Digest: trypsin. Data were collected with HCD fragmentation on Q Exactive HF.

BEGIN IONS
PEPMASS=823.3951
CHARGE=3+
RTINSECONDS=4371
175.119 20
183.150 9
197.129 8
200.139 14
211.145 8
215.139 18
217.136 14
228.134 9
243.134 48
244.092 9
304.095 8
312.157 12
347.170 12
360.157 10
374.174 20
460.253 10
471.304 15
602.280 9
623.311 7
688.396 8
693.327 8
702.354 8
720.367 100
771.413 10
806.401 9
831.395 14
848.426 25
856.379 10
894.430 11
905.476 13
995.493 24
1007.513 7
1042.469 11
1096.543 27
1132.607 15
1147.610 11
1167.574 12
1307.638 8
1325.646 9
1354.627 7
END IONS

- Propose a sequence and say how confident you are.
  IEMIDPVDETGTATFQPYLGDR
Confidence: almost certain

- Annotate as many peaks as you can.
  175.119,y1
197.129,int PV
215.139,a2
243.134,b2
312.157,y5++
347.170,y3
360.157,int MID
374.174,b3
460.253,y4
602.280,b5
623.311,y5
702.354,y6-H2O
720.367,y6
831.395,y7-NH3
848.426,y7
995.493,y8
1042.469,b9
1096.543,y9
1167.574,y10
1307.638,y12-H2O
1325.646,y12
1354.627,b13-H2O

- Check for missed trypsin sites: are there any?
  None were missed.